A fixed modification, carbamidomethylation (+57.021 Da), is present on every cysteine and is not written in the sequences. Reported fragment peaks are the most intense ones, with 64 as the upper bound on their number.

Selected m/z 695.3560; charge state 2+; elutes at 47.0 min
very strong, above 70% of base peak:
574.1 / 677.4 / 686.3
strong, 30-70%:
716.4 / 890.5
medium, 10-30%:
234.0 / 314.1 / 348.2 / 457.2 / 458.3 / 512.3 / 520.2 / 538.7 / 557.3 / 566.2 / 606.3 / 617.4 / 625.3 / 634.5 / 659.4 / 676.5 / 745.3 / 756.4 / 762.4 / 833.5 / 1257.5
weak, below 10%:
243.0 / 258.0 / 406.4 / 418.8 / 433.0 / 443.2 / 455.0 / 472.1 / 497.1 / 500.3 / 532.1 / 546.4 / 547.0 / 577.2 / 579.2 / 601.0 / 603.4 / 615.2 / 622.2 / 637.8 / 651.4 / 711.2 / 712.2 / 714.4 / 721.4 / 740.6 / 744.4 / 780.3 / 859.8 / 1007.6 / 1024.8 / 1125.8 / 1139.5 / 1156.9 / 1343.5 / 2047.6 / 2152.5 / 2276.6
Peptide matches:
1) IEAWGAQGGTANSK: 0.99
Error: +20.9 ppm
Matched intensity: 50%
Cleavages seen: 10 of 13
Protein match: receptor protein-tyrosine kinase (dnm_051250, A0A975BP15)
Residues whose order the peaks leave open: I1-E2, T10-A11, S13-K14
Peak labels:
234.0  y2
243.0  b2
314.1  b3
348.2  y3
500.3  b4
520.2  y5
538.7  y11²⁺
557.3  b5
574.1  y12²⁺
577.2  y6
617.4  y7-NH3
634.5  y7
686.3  p-H2O²⁺
744.4  y8-H2O
745.3  y8-NH3
756.4  b7
762.4  y8
833.5  y9
890.5  y10
1139.5  b12-NH3

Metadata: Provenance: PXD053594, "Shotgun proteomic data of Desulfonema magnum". In terms of species, the sample is from Desulfonema magnum str. Montpellier. Cell pellets lysed in urea/thiourea buffer, reduced, alkylated, in-solution trypsin digest (1 µg); nanoLC trap-column with 25 cm C18 column, 240 min gradient; captive spray ESI, amaZon speed ETD ion trap, positive mode, top-20 MS/MS. Conditions of this sample: material: cells; medium: butyrate; extract: whole-cell lysate, in-solution tryptic digest (shotgun). Digested with trypsin. MS instrument: Bruker Daltonics amaZon series. The fragment scans are low resolution (about ±0.5 m/z).